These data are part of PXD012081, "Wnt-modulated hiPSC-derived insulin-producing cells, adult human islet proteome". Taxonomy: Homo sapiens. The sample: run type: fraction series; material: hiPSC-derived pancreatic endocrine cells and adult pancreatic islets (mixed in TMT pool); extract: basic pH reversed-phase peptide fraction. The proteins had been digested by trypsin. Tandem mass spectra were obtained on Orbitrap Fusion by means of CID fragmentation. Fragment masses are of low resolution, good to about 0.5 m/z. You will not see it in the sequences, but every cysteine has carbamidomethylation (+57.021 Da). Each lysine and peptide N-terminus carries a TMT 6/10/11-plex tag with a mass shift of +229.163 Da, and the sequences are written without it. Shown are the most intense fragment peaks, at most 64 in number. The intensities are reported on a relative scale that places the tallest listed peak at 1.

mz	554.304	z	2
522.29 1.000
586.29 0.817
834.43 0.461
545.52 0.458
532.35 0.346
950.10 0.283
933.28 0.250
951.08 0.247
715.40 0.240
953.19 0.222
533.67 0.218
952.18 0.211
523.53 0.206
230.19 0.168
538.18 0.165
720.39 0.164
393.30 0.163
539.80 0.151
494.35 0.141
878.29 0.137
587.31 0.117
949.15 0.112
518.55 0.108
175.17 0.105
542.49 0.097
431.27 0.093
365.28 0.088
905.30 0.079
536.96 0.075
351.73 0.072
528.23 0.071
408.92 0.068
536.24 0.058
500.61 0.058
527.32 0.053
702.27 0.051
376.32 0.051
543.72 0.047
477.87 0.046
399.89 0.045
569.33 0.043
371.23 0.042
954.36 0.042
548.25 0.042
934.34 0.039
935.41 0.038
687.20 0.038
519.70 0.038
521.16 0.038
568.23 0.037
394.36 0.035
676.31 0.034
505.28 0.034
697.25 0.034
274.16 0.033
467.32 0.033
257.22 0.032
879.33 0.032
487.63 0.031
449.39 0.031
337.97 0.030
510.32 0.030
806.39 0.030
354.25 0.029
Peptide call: YEPTNVR, 95%
Modified residues: only the fixed ones
Theoretical neutral mass: 1106.5923 Da
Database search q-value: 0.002
Taxon: Homo sapiens
Residues the ladder does not order: P3-T4
Assigned peaks: 175.17: y1 +R | 274.16: y2 +V | 586.29: y5 +PTN | 715.40: y6 +E | 393.30: b1 +Y | 522.29: b2 +E | 720.39: b4 +PT | 834.43: b5 +N | 257.22: y2-17 | 371.23: y3-17 | 569.33: y5-17 | 365.28: a1 | 494.35: a2 | 806.39: a5 | 545.52: parent-18^2 | 394.36: b1 isotope | 587.31: y5 isotope